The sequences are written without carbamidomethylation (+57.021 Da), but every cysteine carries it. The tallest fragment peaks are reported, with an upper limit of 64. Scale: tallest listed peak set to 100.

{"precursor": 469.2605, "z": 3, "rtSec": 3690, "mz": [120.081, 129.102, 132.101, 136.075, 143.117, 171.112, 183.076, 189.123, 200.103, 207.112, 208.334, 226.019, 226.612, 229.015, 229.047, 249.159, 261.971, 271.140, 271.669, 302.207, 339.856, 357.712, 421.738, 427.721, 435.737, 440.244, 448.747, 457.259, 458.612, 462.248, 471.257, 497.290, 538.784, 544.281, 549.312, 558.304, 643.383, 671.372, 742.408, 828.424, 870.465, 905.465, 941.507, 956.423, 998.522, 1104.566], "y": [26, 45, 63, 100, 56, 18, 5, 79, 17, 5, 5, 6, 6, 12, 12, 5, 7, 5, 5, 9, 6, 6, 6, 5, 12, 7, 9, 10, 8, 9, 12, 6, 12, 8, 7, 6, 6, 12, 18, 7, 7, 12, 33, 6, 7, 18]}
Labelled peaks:
* 132.101 = y1
* 189.123 = y2
* 302.207 = y3
* 671.372 = b6
* 742.408 = b7
* 870.465 = b8
* 435.737 = b8(2+)
* 941.507 = b9
* 471.257 = b9(2+)
* 1104.566 = b10
* 171.112 = y2-18
* 462.248 = b9-18(2+)
* 200.103 = int(AQ)
* 271.140 = int(AQA)
* 136.075 = imm Y
Proposed peptides:
* KDKGEIAQAYIGL | confident
PTMs: none
Monoisotopic mass: 1404.7613 Da
Intensity explained: 56%
Bond coverage: 7 of 12
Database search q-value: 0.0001
Protein match: Unconventional myosin-Va (MYO5A, Q9Y4I1)
Residues: 1303-1315
Species: Homo sapiens

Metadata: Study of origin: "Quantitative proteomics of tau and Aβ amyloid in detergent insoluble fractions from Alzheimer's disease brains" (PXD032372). Sample source (organism): Homo sapiens. Enzyme: Lys-N. Mass spectrometer: Orbitrap Eclipse. Fragmentation method: HCD.